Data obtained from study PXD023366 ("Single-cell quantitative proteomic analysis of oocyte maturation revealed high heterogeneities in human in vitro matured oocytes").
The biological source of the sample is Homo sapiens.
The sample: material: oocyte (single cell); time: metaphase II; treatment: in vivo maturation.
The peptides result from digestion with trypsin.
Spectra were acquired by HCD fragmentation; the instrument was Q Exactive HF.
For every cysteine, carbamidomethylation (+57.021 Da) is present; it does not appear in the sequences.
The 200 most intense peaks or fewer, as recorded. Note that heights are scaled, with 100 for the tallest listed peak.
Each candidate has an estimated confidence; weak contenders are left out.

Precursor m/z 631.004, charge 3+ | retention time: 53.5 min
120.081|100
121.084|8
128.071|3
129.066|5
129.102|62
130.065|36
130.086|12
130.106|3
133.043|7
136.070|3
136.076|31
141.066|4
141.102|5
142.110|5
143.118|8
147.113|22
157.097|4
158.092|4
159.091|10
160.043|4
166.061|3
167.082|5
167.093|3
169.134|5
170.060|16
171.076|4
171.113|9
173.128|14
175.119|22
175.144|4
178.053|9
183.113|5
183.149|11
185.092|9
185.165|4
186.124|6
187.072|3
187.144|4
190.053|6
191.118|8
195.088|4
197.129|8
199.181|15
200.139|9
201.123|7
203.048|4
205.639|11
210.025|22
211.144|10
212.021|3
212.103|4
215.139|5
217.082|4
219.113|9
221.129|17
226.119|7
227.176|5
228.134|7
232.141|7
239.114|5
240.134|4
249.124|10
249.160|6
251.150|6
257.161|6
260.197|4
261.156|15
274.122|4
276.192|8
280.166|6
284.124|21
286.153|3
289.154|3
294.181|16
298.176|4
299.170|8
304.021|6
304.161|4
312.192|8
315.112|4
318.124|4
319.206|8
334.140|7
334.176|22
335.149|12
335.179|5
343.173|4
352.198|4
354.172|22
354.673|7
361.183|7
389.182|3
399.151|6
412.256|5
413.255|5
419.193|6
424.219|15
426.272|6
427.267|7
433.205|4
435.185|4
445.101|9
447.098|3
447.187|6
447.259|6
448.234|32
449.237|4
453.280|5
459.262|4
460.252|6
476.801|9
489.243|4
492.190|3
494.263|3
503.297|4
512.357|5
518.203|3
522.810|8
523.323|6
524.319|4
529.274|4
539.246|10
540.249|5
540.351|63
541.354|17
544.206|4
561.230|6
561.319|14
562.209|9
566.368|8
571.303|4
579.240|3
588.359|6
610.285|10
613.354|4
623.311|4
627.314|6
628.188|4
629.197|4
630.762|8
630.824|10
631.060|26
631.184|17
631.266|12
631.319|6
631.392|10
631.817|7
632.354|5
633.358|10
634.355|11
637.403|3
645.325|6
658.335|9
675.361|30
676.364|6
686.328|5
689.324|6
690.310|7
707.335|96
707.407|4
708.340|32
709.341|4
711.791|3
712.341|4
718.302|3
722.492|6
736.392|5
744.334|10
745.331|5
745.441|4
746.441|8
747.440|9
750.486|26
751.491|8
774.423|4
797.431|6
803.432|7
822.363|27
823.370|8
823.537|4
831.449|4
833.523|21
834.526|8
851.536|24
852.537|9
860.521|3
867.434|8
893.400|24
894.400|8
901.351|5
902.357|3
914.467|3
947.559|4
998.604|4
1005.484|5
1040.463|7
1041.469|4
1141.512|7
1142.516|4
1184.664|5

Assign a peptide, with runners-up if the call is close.
1. KQGLLPLTFADPADYNK, probability 99%

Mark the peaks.
120.081: b2-H2O++ | 129.102: y1-H2O | 130.086: y1-NH3 | 130.106: y1-H2O 13C | 136.076: Imm-Y | 143.118: GL-CO internal | 147.113: y1 | 171.113: GL internal | 183.149: LP-CO internal | 187.072: AD internal | 187.144: LT-CO internal | 191.118: FA-CO internal | 197.129: LT-H2O internal | 199.181: LL-CO internal | 211.144: LP internal | 215.139: LT internal | 219.113: FA internal | 221.129: TF-CO internal | 227.176: LL internal | 240.134: b2-NH3 | 249.124: TF internal | 257.161: b2 | 261.156: y2 | 284.124: ADP internal | 294.181: PLT-H2O internal | 299.170: QGL internal | 312.192: PLT internal | 319.206: b6++ | 334.140: FAD internal | 354.172: y6++ | 354.673: y6++ 13C | 399.151: DPAD internal | 412.256: QGLL internal | 424.219: y3 | 426.272: b8++ | 427.267: b4 | 435.185: TFAD internal | 447.187: PADY internal | 459.262: PLTF internal | 512.357: a5 | 523.323: b5-NH3 | 539.246: y4 | 540.249: y4 13C | 540.351: b5 | 541.354: b5 13C | 561.230: PADYN internal | 610.285: y5 | 637.403: b6 | 645.325: PLTFAD internal | 689.324: y6-H2O | 690.310: y6-NH3 | 707.335: y6 | 708.340: y6 13C | 709.341: y6 13C2 | 722.492: a7 | 750.486: b7 | 751.491: b7 13C | 822.363: y7 | 823.370: y7 13C | 823.537: a8 | 833.523: b8-H2O | 834.526: b8-H2O 13C | 851.536: b8 | 852.537: b8 13C | 893.400: y8 | 894.400: y8 13C | 998.604: b9 | 1040.463: y9 | 1041.469: y9 13C | 1141.512: y10 | 1142.516: y10 13C | 1184.664: b11
Probably co-isolated: AGKPVICATQMLESM(+15.99)IK, charge 3, m/z 631.66; its peaks: 129.066: b2 | 260.197: y2 | 453.280: b5 | 494.263: y4 | 566.368: b6 | 623.311: y5 | 736.392: y6 | 797.431: b8 | 867.434: y7